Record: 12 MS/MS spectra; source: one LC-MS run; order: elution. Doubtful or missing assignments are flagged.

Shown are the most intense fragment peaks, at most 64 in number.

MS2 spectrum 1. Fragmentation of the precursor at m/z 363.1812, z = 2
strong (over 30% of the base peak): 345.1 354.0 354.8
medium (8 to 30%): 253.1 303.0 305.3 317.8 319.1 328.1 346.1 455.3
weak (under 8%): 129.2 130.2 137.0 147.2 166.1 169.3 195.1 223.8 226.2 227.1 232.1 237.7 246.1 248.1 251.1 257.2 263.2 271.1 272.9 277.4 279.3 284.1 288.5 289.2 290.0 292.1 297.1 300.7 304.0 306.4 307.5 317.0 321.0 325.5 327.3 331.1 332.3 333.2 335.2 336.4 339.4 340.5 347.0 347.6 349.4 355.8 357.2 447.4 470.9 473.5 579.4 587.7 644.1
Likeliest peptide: unknown
Precursor neutral mass: 724.348 Da

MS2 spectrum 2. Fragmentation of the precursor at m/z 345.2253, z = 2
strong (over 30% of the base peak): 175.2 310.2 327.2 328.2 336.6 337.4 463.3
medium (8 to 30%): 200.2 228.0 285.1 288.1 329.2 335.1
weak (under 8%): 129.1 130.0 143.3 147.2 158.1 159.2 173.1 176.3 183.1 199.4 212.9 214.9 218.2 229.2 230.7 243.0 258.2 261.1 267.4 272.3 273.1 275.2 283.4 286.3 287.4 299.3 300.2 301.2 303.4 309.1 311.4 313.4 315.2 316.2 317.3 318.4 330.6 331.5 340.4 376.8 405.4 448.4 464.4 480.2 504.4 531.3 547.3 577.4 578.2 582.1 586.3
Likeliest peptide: no reliable match
Precursor neutral mass: 688.436 Da

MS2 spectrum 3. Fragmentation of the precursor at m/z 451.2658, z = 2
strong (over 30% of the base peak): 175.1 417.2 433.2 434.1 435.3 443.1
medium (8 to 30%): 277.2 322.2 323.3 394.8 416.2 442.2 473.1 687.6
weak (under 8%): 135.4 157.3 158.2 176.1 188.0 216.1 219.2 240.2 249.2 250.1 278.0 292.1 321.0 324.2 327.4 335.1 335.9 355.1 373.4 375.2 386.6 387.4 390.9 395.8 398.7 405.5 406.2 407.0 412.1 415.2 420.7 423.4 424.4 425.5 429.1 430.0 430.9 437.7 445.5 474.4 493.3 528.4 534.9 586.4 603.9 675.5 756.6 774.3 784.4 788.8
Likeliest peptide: unassigned
Precursor neutral mass: 900.517 Da

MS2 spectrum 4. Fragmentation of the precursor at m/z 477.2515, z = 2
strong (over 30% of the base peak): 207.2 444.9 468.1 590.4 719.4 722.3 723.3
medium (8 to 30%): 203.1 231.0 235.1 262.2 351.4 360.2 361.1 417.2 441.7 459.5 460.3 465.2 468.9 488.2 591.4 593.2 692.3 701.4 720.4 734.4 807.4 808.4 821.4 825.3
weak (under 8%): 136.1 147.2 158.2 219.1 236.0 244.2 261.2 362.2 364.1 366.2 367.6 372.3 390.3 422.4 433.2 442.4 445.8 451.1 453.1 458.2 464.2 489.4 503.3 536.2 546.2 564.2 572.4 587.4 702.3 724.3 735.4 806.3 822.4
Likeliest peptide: AYESIKDK
Estimated confidence: very strong, 98%
Next best: none
Molecular formula: C42H68N10O15 | Calculated mass: 952.4866 Da | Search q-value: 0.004 | Precursor neutral mass: 952.488 Da | Order taken from the database: none
Matched peaks: y(6) (719.4); prec-H2O(2+) (468.1); a(2) (207.2); y(5) (590.4); b(2) (235.1); y(6)+i (720.4); b(7) (807.4); y(7)(2+) (441.7); y(6)(2+) (360.2); y(6)-H2O (701.4); y(2) (262.2); b(6) (692.3); y(5)+i (591.4); b(7)+i (808.4); y(3) (390.3); imm. Y (136.1); y(1) (147.2); y(5)-H2O (572.4); y(4) (503.3); b(4)-H2O (433.2); b(4) (451.1); y(3)-H2O (372.3); y(2)-H2O (244.2); b(5)-H2O (546.2); b(5) (564.2); b(3) (364.1)

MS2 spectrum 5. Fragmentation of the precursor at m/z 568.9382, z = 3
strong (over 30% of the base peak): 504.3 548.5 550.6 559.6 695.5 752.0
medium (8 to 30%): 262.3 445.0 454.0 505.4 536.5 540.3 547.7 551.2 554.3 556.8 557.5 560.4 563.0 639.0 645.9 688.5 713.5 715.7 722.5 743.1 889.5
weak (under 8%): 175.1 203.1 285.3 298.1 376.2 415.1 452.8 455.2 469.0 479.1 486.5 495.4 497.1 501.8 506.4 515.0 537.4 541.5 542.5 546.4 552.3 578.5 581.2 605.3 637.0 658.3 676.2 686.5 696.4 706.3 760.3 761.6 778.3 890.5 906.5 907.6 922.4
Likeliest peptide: no reliable match
Precursor neutral mass: 1703.793 Da

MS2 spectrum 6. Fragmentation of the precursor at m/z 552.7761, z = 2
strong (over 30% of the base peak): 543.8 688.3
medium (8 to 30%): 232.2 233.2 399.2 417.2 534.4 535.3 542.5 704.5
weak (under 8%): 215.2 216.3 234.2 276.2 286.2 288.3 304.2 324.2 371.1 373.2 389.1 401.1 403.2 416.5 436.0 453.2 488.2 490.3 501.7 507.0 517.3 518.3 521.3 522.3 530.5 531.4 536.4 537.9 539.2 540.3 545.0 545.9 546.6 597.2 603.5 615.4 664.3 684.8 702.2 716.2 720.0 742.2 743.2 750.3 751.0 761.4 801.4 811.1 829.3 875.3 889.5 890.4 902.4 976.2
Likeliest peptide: unknown
Precursor neutral mass: 1103.538 Da

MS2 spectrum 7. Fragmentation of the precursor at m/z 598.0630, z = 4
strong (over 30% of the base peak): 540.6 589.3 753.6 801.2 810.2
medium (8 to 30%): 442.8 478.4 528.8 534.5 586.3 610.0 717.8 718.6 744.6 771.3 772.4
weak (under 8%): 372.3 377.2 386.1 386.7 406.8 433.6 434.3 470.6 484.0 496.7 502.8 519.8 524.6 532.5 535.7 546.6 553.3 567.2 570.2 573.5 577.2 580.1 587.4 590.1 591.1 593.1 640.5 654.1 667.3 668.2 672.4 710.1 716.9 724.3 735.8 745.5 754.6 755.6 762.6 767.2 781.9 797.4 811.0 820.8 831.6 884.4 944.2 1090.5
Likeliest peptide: EKDADIVLATDPDADRLGIYAK
Estimated confidence: strong, 90%
Next best: none
Molecular formula: C104H169N27O37 | Calculated mass: 2388.2173 Da | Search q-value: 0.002 | Precursor neutral mass: 2388.223 Da | Order taken from the database: E1-I6, P12-K22
Matched peaks: y(14)(2+) (753.6); y(15)(2+) (810.2); y(15)(3+) (540.6); y(15)-H2O(2+) (801.2); y(13)(2+) (717.8); y(14)-H2O(2+) (744.6); y(11)(2+) (610.0); b(7) (771.3); b(9)(2+) (478.4); b(8)(2+) (442.8); b(11)(2+) (586.3); y(15)-H2O(3+) or y(5)-NH3 (534.5); b(7)+i (772.4); b(10)(2+) (528.8); b(6) (672.4); b(8) (884.4)

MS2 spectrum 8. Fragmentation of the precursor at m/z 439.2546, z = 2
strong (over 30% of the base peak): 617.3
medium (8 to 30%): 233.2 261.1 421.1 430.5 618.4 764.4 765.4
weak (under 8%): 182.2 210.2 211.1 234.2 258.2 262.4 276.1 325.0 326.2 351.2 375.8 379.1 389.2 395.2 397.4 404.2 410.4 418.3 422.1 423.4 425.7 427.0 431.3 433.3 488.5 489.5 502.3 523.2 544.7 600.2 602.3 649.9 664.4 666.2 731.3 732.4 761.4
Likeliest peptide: IFDILEK
Estimated confidence: strong, 95%
Next best: none
Molecular formula: C42H68N8O12 | Calculated mass: 876.4957 Da | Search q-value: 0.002 | Precursor neutral mass: 876.495 Da | Order taken from the database: none
Matched peaks: y(5) (617.3); b(2) (261.1); a(2) (233.2); y(6) (764.4); y(5)+i (618.4); prec-H2O(2+) (430.5); y(6)+i (765.4); b(6) (731.3); y(4) (502.3); y(3) (389.2); y(2) (276.1); b(6)+i (732.4)

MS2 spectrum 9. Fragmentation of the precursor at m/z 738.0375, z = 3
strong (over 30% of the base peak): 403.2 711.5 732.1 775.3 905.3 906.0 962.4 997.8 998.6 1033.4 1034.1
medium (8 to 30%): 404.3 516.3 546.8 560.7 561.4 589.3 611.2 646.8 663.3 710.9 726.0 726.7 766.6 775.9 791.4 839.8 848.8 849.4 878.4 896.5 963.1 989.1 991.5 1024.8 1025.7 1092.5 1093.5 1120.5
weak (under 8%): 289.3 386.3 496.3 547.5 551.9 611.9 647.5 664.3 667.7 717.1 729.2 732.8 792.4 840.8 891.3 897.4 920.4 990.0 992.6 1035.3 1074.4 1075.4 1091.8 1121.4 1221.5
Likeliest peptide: LGEHNIDVLEGNEQFINAAK with an M+1 precursor
Estimated confidence: strong, 90%
Next best: none
Molecular formula: C96H151N27O33 | Calculated mass: 2210.0968 Da | Precursor neutral mass: 2211.091 Da (M+1 peak) | Order taken from the database: L1-I6, D7-V8
Matched peaks: b(19)(2+) (1033.4); b(16)(2+) (905.3); y(4) (403.2); b(17)(2+) (962.4); b(18)(2+) (997.8); b(14)(2+) (775.3); b(10)(2+) (560.7); b(15)(2+) (848.8); y(5) (516.3); b(12)(2+) (646.8); y(6) (663.3); y(7) (791.4); b(9) (991.5); y(10)(2+) (546.8); b(13)(2+) (710.9); y(11)(2+) (611.2); b(8) (878.4); b(15)-NH3(2+) or b(15)-H2O(2+) (839.8); y(4)+i (404.3); b(11)(2+) (589.3); b(10) (1120.5); b(9)(2+) (496.3); b(9)+i (992.6); y(8) (920.4); y(7)+i (792.4); y(10)-NH3 (1074.4); b(10)-H2O(2+) (551.9); b(6) (664.3); b(10)+i (1121.4)

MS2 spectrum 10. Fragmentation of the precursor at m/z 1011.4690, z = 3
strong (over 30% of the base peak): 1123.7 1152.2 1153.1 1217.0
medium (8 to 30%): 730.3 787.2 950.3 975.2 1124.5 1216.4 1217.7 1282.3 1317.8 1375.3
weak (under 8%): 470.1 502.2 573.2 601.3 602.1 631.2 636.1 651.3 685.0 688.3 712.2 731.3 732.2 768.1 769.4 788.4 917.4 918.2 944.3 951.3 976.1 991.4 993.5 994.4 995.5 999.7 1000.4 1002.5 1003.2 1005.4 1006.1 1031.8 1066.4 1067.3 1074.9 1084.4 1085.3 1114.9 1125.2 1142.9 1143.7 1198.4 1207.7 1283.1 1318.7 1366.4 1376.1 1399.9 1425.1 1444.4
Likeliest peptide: ALVDAMEGPSINSTITMDDGGATDHVAESK
Estimated confidence: strong, 90%
Next best: none
Molecular formula: C124H202N34O50S2 | Calculated mass: 3031.3750 Da | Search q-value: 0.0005 | Precursor neutral mass: 3031.385 Da | Order taken from the database: A1-L2, S10-I11, N12-K30
Matched peaks: y(23)(2+) (1152.2); y(22)(2+) (1123.7); y(24)(2+) (1217.0); y(25)(2+) (1282.3); b(8) (787.2); b(7) (730.3); y(19)(2+) (975.2); y(28)(3+) (950.3); y(26)(2+) (1317.8); y(27)(2+) (1375.3); b(7)+i (731.3); b(6) (601.3); b(8)+i (788.4); b(7)-H2O (712.2); b(8)-H2O (769.4); y(23)-H2O(2+) (1142.9); b(11) (1084.4); b(11)+i (1085.3); y(21)(2+) (1074.9); b(6)+i (602.1)

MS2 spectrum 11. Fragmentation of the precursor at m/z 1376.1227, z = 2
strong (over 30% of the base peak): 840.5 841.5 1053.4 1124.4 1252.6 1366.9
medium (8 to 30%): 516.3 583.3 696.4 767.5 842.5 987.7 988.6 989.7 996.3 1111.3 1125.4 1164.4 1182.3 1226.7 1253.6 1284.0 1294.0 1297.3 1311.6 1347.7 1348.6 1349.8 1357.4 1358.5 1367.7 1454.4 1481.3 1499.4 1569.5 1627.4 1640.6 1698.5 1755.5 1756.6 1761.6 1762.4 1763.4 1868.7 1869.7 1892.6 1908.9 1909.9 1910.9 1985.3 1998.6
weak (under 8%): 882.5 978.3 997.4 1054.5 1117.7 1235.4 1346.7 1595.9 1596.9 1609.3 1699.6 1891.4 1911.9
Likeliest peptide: LADGSFYELDADAMQAGNDALYSWK
Estimated confidence: very strong, 99%
Next best: none
Molecular formula: C122H175N29O42S | Calculated mass: 2750.2170 Da | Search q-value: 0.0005 | Precursor neutral mass: 2750.231 Da | Order taken from the database: L1-A2, G4-E8, L9-D10, A13-M14, G17-N18, D19-L21, Y22-K25
Matched peaks: prec-H2O(2+) (1366.9); y(10) (1124.4); y(9) (1053.4); y(11) (1252.6); b(16) (1698.5); b(14) (1499.4); y(16) or b(17) (1755.5); b(15) (1627.4); y(13) (1454.4); y(14) (1569.5); b(12) (1297.3); y(15) (1640.6); y(4) (583.3); y(17) (1868.7); y(22)(2+) (1226.7); y(8) or b(9) (996.3); b(10) (1111.3); y(11)+i (1253.6); y(10)+i (1125.4); b(11) (1182.3); y(23)(2+) (1284.0); b(14)-H2O (1481.3); b(11)-H2O (1164.4); y(9)+i (1054.5); y(7) (882.5); b(15)-H2O (1609.3); y(11)-NH3 (1235.4); b(16)+i (1699.6)

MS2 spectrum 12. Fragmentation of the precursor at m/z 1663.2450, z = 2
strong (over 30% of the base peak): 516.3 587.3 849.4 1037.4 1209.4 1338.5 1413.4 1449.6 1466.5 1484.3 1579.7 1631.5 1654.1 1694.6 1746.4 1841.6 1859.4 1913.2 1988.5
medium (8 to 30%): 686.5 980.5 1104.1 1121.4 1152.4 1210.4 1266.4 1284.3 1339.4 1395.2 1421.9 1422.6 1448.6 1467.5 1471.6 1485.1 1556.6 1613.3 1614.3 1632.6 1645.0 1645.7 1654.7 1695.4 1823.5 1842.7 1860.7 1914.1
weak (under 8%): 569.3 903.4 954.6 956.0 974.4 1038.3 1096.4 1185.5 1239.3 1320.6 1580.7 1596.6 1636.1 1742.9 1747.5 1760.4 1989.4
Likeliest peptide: VNAVVSSMDAFYEAFDIQEGDGMYVAPEDR
Estimated confidence: very strong, 99%
Next best: none
Molecular formula: C145H213N35O51S2 | Calculated mass: 3324.4591 Da | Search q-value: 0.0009 | Precursor neutral mass: 3324.475 Da | Order taken from the database: V1-N2, A3-V4, S6-D9, P27-R30
Matched peaks: y(15) (1694.6); y(13) (1466.5); y(5) (587.3); y(9) (1037.4); y(16) (1841.6); y(4) (516.3); y(14) (1579.7); y(12) (1338.5); b(15) (1631.5); prec-H2O(2+) (1654.1); y(11) (1209.4); y(7) (849.4); b(13) (1413.4); y(6) (686.5); y(25)(2+) (1421.9); y(16)+i (1842.7); y(26)(2+) (1471.6); y(10) (1152.4); b(11) (1121.4); y(13)-H2O (1448.6); b(12) (1284.3); y(11)+i (1210.4); y(15)+i (1695.4); y(28)(2+) (1556.6); y(8) (980.5); b(12)-H2O (1266.4); b(15)+i (1632.6); y(12)+i (1339.4); b(9) (903.4); y(12)-H2O (1320.6); y(14)+i (1580.7); y(5)-H2O (569.3); b(10) (974.4); y(9)+i (1038.3)

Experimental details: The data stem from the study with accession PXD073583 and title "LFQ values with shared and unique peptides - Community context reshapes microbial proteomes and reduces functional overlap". Proteolysis was carried out with trypsin. Tandem mass spectra were obtained by CID. Fragments were measured at unit resolution, so match them within 0.5 m/z.